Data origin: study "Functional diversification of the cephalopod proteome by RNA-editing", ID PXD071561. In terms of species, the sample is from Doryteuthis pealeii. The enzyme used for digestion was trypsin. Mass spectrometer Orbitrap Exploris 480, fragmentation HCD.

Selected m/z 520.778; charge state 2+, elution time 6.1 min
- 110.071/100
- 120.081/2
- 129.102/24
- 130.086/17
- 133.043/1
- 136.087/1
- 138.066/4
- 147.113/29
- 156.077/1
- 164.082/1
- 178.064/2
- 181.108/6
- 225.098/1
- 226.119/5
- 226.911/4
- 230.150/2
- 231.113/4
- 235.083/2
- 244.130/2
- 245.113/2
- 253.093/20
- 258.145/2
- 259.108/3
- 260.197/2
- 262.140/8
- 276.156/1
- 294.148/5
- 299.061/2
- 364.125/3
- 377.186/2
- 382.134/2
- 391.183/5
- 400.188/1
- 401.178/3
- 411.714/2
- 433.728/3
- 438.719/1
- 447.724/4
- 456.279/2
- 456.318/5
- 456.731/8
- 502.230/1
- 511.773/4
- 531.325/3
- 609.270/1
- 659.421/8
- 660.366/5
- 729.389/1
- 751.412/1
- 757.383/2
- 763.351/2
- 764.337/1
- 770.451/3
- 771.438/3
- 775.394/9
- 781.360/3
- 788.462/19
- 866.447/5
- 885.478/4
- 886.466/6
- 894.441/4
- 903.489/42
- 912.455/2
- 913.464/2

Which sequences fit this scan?
HN(deam)EARATLK
Estimated confidence: very strong, 99%
Other candidates: none

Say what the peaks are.
110.07 imm. H, 903.49 y8, 147.11 y1, 129.10 y1-H2O, 253.09 b2, 788.46 y7, 130.09 y1-NH3, 659.42 y6, 886.47 y8-NH3, 391.18 b7++, 866.45 a8, 511.77 prec-H2O++, 447.72 b8++, 885.48 y8-H2O, 894.44 b8, 781.36 b7, 770.45 y7-H2O, 364.13 b3-H2O, 771.44 y7-NH3, 260.20 y2, 235.08 b2-H2O, 763.35 b7-H2O, 382.13 b3, 225.10 a2, 438.72 b8-H2O++, 609.27 b5, 764.34 b7-NH3

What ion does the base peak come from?
The signal at m/z 110.071 is annotated imm. H: the immonium ion of histidine.

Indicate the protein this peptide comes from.
Calexcitin (cex, O76764), residues 55 to 63; the same sequence is also encoded elsewhere (other genes: 2).